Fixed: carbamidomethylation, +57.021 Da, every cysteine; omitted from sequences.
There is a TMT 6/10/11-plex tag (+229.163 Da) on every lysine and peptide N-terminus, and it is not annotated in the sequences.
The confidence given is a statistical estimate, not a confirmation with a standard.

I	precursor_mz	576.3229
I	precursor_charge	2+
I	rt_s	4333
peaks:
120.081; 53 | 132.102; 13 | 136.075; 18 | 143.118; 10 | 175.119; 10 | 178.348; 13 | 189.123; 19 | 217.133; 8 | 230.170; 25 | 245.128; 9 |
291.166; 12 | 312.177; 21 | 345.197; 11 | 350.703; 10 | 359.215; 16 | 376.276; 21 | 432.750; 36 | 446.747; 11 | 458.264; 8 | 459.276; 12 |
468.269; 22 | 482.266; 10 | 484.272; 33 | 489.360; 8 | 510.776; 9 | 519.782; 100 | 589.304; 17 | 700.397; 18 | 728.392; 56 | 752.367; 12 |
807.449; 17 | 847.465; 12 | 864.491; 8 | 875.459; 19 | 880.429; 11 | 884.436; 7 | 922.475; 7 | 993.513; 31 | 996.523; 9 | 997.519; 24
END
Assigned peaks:
y_1 +L 132.102
y_2 +G 189.123
y_7 807.449
b_1 +D 345.197
b_5(2+) 446.747
b_6(2+) +A 482.266
b_7(2+) +G 510.776
b_2-NH3 484.272
b_4-NH3 728.392
b_5-NH3 875.459
imm. F 120.081
intact tag 230.170
Candidate: DRPFFAGL
Certainty: fairly confident, 95%
Modified residues: only the fixed ones
Chemical formula: C52[13C]4H83N12[15N]O13
Precursor error: -2.2 ppm
Bond coverage: 4 of 7
Measured neutral mass: 1150.631 Da
Specificity: one end was not made by the enzyme

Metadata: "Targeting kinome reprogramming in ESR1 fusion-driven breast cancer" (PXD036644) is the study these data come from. Organisms in this study: Homo sapiens and Mus musculus. Proteolysis was carried out with trypsin. Mass spectrometer: LTQ Orbitrap. Fragmentation method: HCD.